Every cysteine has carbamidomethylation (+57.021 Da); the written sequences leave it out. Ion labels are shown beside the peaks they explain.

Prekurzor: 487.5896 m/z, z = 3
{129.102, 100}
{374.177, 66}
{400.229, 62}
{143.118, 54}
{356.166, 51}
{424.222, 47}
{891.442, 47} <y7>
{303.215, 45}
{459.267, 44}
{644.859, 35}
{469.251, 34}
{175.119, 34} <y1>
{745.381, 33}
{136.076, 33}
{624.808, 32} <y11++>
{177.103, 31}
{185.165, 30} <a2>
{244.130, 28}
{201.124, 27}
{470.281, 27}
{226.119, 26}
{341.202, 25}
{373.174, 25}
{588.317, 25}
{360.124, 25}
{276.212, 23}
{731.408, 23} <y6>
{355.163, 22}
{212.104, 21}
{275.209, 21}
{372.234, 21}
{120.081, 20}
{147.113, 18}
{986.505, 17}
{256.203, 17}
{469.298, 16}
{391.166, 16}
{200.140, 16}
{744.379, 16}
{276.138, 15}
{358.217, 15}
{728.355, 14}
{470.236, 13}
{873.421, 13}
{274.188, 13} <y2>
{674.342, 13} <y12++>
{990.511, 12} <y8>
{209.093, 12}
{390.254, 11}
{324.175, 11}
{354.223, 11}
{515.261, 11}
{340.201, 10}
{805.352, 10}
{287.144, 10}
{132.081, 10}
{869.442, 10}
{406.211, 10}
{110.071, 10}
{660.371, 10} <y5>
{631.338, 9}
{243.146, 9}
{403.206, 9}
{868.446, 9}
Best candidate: IVGSNVCAKEEVR
Estimated probability: 99%
Molecular formula: C60H105N19O21S; Monoisotopic mass: 1459.7453 Da; Precursor mass error: +1.1 ppm; Precursor neutral mass: 1459.747 Da

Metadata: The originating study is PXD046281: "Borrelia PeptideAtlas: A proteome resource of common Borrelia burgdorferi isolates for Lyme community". The sample material stems from Borreliella burgdorferi. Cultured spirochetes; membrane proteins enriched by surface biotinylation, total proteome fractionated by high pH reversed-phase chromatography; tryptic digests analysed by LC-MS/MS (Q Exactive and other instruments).